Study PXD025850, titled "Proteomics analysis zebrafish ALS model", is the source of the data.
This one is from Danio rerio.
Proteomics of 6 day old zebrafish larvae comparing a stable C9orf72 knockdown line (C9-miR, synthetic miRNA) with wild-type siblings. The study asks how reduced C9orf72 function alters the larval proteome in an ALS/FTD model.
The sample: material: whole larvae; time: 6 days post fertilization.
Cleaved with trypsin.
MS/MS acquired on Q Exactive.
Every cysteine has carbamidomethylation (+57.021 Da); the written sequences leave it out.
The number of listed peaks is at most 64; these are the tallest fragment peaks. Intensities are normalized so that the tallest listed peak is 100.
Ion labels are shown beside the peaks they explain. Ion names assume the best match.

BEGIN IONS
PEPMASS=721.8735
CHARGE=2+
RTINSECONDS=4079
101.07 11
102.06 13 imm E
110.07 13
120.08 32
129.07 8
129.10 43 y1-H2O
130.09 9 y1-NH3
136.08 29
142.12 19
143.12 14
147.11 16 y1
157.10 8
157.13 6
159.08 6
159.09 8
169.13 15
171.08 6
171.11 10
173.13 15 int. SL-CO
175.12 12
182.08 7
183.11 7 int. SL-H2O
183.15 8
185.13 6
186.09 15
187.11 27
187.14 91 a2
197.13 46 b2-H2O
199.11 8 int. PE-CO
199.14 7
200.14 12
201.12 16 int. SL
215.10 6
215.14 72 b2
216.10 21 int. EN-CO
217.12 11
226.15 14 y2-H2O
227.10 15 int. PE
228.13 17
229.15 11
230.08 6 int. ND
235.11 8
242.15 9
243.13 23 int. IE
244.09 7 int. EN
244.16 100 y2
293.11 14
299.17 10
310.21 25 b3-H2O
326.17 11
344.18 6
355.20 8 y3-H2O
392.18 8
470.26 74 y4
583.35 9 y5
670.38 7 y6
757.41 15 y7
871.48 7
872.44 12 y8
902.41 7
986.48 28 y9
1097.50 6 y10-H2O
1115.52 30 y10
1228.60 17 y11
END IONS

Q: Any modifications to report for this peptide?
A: No, none.

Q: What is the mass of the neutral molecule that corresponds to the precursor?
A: In daltons, 1441.732, from (m/z − 1.00728) × 2.

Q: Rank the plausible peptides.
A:
  ITIENDSSLPEPK | high, 99%